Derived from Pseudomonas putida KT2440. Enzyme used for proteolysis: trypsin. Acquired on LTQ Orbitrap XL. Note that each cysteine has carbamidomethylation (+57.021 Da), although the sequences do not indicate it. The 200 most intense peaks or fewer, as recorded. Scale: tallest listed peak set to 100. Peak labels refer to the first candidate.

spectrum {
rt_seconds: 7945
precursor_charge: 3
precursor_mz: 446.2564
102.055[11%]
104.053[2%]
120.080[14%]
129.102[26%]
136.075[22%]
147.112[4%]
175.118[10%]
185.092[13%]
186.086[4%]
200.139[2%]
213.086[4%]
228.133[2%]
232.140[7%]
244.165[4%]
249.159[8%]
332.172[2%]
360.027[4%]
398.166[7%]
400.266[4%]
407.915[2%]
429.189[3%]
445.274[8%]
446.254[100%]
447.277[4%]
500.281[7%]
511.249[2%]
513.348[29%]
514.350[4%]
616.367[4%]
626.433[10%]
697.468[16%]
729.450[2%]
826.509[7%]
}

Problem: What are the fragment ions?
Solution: [(147.112, "y1"), (244.165, "y2"), (400.266, "y3"), (513.348, "y4"), (626.433, "y5"), (697.468, "y6"), (826.509, "y7"), (407.915, "y11+++"), (213.086, "b2"), (398.166, "b4"), (511.249, "b5"), (129.102, "y1-H2O"), (185.092, "a2"), (446.254, "parent+++"), (186.086, "internal AN"), (200.139, "internal NI-CO"), (228.133, "internal NI"), (102.055, "imm. E"), (514.350, "y4 iso1")]

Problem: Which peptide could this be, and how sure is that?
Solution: DPANIEAIIRPK [99%]